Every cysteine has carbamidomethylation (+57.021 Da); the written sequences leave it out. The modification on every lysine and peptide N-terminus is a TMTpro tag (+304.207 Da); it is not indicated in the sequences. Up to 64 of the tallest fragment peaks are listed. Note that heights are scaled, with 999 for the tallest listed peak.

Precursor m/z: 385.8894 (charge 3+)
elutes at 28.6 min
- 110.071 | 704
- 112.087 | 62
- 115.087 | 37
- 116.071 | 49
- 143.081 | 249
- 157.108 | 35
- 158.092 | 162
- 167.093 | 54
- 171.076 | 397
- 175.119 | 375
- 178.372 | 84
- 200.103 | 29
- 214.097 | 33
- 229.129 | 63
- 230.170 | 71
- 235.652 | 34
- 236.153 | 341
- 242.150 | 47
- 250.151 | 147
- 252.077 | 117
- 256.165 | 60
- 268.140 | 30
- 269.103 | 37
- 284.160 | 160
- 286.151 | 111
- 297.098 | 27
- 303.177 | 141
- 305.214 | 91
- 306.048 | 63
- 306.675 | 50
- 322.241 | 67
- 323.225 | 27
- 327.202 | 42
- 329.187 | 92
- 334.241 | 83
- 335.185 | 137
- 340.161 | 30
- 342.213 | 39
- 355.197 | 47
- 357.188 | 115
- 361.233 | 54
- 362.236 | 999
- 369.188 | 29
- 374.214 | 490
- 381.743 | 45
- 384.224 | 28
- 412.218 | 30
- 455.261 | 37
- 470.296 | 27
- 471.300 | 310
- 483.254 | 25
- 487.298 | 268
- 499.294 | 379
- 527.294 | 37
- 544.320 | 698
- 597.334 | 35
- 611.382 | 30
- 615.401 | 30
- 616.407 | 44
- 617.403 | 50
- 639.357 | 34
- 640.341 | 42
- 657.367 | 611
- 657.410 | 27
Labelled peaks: 175.119 = y1, 303.177 = y3, 374.214 = y4, 487.298 = y5, 544.320 = y6, 657.367 = y7, 329.187 = y7^2+, 362.236 = b1, 499.294 = b2, 250.151 = b2^2+, 306.675 = b3^2+, 335.185 = b4^2+, 157.108 = y1-H2O, 158.092 = y1-NH3, 229.129 = y2-NH3, 286.151 = y3-NH3, 357.188 = y4-NH3, 527.294 = y6-NH3, 640.341 = y7-NH3, 334.241 = a1, 471.300 = a2, 143.081 = int P[Oxidation]G-CO, 171.076 = int P[Oxidation]G, 200.103 = int AGA, 242.150 = int GLA, 284.160 = int P[Oxidation]GL, 355.197 = int P[Oxidation]GLA, 412.218 = int P[Oxidation]GLAG, 483.254 = int P[Oxidation]GLAGA, 110.071 = Imm-H, 112.087 = Imm-R-NH3, 305.214 = cleaved tag
Shortlist:
- GHP[Oxidation]GLAGAR (probable, 90%)
Elemental formula: C43[13C]7H83N15[15N]2O14
Matched intensity: 81%
Cleavages seen: 7 of 8
Taxon: Mus musculus
Neutral mass: 1154.646 Da

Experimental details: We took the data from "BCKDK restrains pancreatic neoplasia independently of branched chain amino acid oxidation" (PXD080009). Taxonomy: Mus musculus. Proteolytic enzyme: trypsin. Instrument used: Orbitrap Fusion Lumos. Fragmentation used: HCD.